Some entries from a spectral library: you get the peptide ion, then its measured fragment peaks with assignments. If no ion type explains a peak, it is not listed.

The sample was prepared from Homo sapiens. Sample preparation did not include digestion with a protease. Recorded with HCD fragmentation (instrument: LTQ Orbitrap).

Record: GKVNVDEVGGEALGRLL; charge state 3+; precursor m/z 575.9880
458.307 ... 100 "y4"
571.391 ... 65 "y5"
642.427 ... 61 "y6"
885.512 ... 40 "y9"
742.371 ... 26 "b7"
841.438 ... 13 "b8"
1084.524 ... 13 "b11"
828.492 ... 12 "y8"
955.480 ... 12 "b10"
771.470 ... 10 "y7"
1155.560 ... 10 "b12"
244.092 ... 10 "int. GGE"
498.302 ... 10 "b5"
613.328 ... 9 "b6"
187.071 ... 9 "int. GE"
186.123 ... 8 "b2"
245.076 ... 8 "int. DE"
898.461 ... 6 "b9"
157.133 ... 6 "int. AL-CO"
286.199 ... 6 "y5++"
214.118 ... 6 "int. VN"
258.108 ... 5 "int. GEA"
344.143 ... 4 "int. VDE"
315.128 ... 4 "int. GGEA"
382.207 ... 4 "b4-NH3"
401.285 ... 4 "y3"
724.355 ... 4 "b7-H2O"
159.076 ... 4 "int. GE-CO"
115.050 ... 4 "int. GG"
741.388 ... 4 "b15++"
458.186 ... 4 "int. NVDE"
285.191 ... 3 "b3"
399.233 ... 3 "b4"
245.185 ... 3 "y2"
470.306 ... 3 "a5"
327.212 ... 3 "int. LGR"
132.101 ... 3 "y1"
185.127 ... 3 "int. AL"
201.086 ... 3 "int. EA"
267.180 ... 3 "b3-H2O"
Estimated probability: 99%

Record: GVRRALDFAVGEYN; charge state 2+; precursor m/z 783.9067
775.388 ... 100 "precursor-NH3++"
636.343 ... 27 "b12++"
384.725 ... 22 "b7++"
768.444 ... 21 "b7"
136.075 ... 21 "immonium Y"
296.122 ... 13 "y2"
751.417 ... 10 "b7-NH3"
969.520 ... 10 "b9-NH3"
129.102 ... 10 "a2"
1068.588 ... 8 "b10-NH3"
1254.651 ... 8 "b12-NH3"
120.080 ... 8 "immonium F"
799.359 ... 5 "y7"
493.777 ... 5 "b9++"
717.876 ... 5 "b13++"
279.096 ... 5 "y2-NH3"
187.070 ... 5 "int. GE"
543.311 ... 5 "b10++"
133.060 ... 4 "y1"
1125.604 ... 4 "b11-NH3"
571.820 ... 4 "b11++"
774.900 ... 4 "precursor-H2O++"
898.483 ... 4 "b8-NH3"
581.254 ... 3 "y5"
458.259 ... 3 "b8++"
350.134 ... 3 "int. GEY"
157.096 ... 2 "b2"
485.264 ... 2 "b9-NH3++"
1271.678 ... 2 "b12"
564.229 ... 2 "y5-NH3"
293.112 ... 2 "int. EY"
636.393 ... 2 "b6-NH3"
265.116 ... 2 "int. EY-CO"
Estimated probability: 99%

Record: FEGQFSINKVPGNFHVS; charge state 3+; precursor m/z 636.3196
120.080 ... 100 "immonium F"
757.359 ... 97 "y7"
249.122 ... 79 "a2"
652.318 ... 39 "int. PGNFHV"
277.116 ... 37 "b2"
553.249 ... 32 "int. PGNFH"
110.071 ... 26 "immonium H"
342.175 ... 16 "y3"
243.144 ... 13 "int. NK"
816.415 ... 13 "y15++ M+1"
624.324 ... 11 "b11++"
856.427 ... 11 "y8"
379.184 ... 9 "y7++"
815.917 ... 8 "y15++"
186.088 ... 8 "int. GQ"
201.122 ... 8 "int. SI"
416.190 ... 8 "int. PGNF"
237.133 ... 7 "int. HV"
1098.557 ... 7 "y10"
334.137 ... 7 "b3"
660.308 ... 7 "y6"
173.128 ... 7 "int. SI-CO"
462.197 ... 6 "b4"
489.244 ... 6 "y4"
269.124 ... 5 "int. PGN"
155.080 ... 5 "int. PG"
1150.582 ... 5 "b10"
739.348 ... 5 "y7-H2O"
333.154 ... 5 "int. GQF"
205.118 ... 5 "y2"
Estimated probability: 99%

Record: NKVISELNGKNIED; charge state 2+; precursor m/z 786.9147
342.212 ... 100 "b3"
243.144 ... 85 "b2"
226.118 ... 61 "b2-NH3"
1231.612 ... 48 "y11"
455.296 ... 47 "b4"
1118.527 ... 38 "y10"
324.202 ... 29 "b3-H2O"
1330.680 ... 23 "y12"
675.329 ... 21 "y6"
789.369 ... 20 "y7"
245.076 ... 20 "y2-H2O"
955.519 ... 18 "b9"
902.456 ... 18 "y8"
325.185 ... 17 "b3-NH3"
778.400 ... 15 "precursor-NH3++"
1214.584 ... 14 "y11-NH3"
599.331 ... 14 "b11++"
784.454 ... 13 "b7"
228.133 ... 12 "int. LN"
200.139 ... 11 "int. LN-CO"
1197.652 ... 11 "b11"
1101.506 ... 11 "y10-NH3"
356.227 ... 11 "int. KNI"
1083.613 ... 11 "b10"
225.134 ... 10 "b2-H2O"
300.165 ... 10 "int. NGK"
671.369 ... 10 "b6"
655.873 ... 10 "b12++"
186.123 ... 9 "int. GK"
1031.499 ... 8 "y9"
720.391 ... 8 "b13++"
413.249 ... 8 "int. LNGK"
1313.652 ... 8 "y12-NH3"
618.308 ... 8 "y5"
1100.520 ... 7 "y10-H2O"
1180.620 ... 7 "b11-NH3"
438.269 ... 7 "b4-NH3"
Estimated probability: 99%